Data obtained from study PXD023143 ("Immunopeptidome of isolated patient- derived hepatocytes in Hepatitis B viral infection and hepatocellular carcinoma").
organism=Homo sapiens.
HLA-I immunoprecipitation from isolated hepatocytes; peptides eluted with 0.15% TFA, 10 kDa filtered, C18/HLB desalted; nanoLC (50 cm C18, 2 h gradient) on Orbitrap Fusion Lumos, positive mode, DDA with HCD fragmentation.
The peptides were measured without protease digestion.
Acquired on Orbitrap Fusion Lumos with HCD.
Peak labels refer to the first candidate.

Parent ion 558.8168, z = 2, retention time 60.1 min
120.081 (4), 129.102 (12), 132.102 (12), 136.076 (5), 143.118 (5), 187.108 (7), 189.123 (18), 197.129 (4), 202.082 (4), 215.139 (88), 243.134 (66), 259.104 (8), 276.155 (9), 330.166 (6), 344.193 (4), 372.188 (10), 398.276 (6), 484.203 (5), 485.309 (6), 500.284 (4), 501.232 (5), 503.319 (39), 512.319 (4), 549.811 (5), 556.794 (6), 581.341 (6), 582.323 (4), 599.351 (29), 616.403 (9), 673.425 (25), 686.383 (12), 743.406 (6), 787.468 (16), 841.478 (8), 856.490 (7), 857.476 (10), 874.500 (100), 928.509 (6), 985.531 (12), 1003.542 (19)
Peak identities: y1+ (132.10), internal VS (187.11), y2+ (189.12), internal SN (202.08), a2+ (215.14), b2+ (243.13), internal SNG (259.10), y3+ (276.16), b3+ (330.17), internal SNGI (372.19), internal GIKV (398.28), b5-NH3+ (484.20), y5-H2O+ (485.31), b5+ (501.23), y5+ (503.32), precursor-H2O++ (549.81), y6+ (616.40), y7+ (673.43), y8+ (787.47), b8+ (841.48), y9-H2O+ (856.49), y9-NH3+ (857.48), y9+ (874.50), b9+ (928.51), b10+ (985.53), y10+ (1003.54)
Peptide matches: {"LESNGIKVSGL": 0.99}
Elemental formula: C48H85N13O17
Calculated mass: 1115.6186 Da
Share of listed intensity explained: 83%
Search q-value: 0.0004
Protein: Carbamoyl-phosphate synthase [ammonia], mitochondrial (CPS1, P31327)
Position in protein: 121-131
Precursor neutral mass: 1115.619 Da
Order taken from the database: K7-V8